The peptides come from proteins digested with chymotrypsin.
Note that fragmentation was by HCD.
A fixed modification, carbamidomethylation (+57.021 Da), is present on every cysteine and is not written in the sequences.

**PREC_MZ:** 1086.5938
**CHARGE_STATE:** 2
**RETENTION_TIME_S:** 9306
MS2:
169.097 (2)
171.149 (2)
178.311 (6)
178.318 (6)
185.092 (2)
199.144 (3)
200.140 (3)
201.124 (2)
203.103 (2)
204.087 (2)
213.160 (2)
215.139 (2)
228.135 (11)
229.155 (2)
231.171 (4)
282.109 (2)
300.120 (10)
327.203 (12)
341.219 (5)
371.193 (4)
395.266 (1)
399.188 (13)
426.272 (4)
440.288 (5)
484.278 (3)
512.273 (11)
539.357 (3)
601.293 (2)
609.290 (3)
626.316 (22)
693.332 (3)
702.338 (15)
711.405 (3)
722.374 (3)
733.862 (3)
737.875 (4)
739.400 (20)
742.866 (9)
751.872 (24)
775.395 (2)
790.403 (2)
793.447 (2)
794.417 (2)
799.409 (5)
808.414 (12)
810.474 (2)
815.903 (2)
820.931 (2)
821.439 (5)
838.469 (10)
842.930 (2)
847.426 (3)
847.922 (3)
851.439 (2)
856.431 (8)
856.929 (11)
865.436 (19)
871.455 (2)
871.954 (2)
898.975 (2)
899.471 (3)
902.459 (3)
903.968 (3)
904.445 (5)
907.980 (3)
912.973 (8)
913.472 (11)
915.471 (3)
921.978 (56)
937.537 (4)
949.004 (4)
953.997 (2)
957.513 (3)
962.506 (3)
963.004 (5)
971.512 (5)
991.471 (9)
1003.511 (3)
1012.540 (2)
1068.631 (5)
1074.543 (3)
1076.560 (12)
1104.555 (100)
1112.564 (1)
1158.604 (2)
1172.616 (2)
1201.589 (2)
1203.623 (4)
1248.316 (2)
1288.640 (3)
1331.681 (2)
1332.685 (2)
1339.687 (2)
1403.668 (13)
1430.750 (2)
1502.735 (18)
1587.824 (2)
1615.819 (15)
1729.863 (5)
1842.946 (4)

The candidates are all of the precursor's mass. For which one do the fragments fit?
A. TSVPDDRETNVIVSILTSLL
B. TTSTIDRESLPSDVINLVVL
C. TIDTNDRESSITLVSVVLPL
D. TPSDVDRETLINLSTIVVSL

Select B (TTSTIDRESLPSDVINLVVL). Matched b and y ion counts: 0 for A, 19 for B, 2 for C and 0 for D.

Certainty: 99%
Matched peaks: 171.149: int. VV-CO, 185.092: b2-H2O, 199.144: int. VV, 200.140: int. IN-CO, 201.124: int. SL, 203.103: b2, 213.160: y2-H2O, 215.139: int. TI, 228.135: int. IN, 231.171: y2, 282.109: int. PSD-H2O, 300.120: int. PSD, 327.203: int. VIN, 341.219: int. INL, 399.188: int. PSDV, 426.272: int. NLVV, 440.288: int. VINL, 512.273: int. PSDVI, 626.316: int. PSDVIN, 693.332: b13-H2O 2+, 702.338: b13 2+, 742.866: b14-H2O 2+, 751.872: b14 2+, 775.395: b7, 799.409: b15-H2O 2+, 808.414: b15 2+, 856.431: b16-H2O 2+, 856.929: b16-NH3 2+, 865.436: b16 2+, 904.445: b8, 912.973: b17-H2O 2+, 913.472: b17-NH3 2+, 921.978: b17 2+, 962.506: b18-H2O 2+, 963.004: b18-NH3 2+, 971.512: b18 2+, 991.471: b9, 1012.540: b19-NH3 2+, 1068.631: y10, 1076.560: a10, 1104.555: b10, 1288.640: b12, 1403.668: b13, 1502.735: b14, 1587.824: a15, 1615.819: b15, 1729.863: b16, 1842.946: b17